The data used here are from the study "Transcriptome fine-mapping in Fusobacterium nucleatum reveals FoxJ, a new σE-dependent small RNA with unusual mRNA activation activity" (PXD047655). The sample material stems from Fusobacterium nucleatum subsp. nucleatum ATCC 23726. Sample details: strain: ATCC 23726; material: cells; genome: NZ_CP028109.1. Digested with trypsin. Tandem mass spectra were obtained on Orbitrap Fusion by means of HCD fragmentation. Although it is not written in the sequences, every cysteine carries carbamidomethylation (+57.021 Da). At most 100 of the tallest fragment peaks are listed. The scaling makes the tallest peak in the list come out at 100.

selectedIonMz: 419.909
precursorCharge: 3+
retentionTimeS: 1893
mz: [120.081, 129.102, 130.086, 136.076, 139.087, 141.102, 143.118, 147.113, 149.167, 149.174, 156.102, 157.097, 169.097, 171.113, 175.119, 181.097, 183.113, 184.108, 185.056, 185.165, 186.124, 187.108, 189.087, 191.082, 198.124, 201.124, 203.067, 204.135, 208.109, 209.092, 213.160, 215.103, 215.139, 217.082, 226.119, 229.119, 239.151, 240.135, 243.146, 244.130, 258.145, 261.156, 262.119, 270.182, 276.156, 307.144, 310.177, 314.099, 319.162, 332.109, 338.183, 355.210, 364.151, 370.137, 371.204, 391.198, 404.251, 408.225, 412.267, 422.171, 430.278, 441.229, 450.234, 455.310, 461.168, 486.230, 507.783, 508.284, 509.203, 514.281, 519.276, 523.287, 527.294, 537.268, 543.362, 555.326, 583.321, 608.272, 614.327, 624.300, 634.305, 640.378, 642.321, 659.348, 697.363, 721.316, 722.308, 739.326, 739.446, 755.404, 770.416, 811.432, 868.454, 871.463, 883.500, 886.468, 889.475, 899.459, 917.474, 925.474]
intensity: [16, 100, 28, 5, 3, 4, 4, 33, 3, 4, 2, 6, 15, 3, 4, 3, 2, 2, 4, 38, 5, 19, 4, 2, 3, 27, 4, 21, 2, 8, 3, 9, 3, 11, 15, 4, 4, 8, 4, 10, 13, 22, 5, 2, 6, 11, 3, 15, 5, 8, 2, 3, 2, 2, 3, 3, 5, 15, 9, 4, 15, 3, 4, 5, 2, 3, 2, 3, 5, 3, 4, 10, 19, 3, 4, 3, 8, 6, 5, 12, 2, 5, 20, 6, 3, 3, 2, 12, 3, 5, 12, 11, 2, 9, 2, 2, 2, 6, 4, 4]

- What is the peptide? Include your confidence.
  VIGVVRN(+0.98)DKEK (prob. 0.99)

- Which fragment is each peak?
  129.102 = y1-H2O, 130.086 = y1-NH3, 147.113 = y1, 185.165 = a2, 213.160 = b2, 258.145 = y2-H2O, 270.182 = b3, 276.156 = y2, 404.251 = y3, 514.281 = y9-H2O^2, 519.276 = y4, 523.287 = y9^2, 634.305 = y5, 739.446 = b7, 871.463 = y7-H2O, 889.475 = y7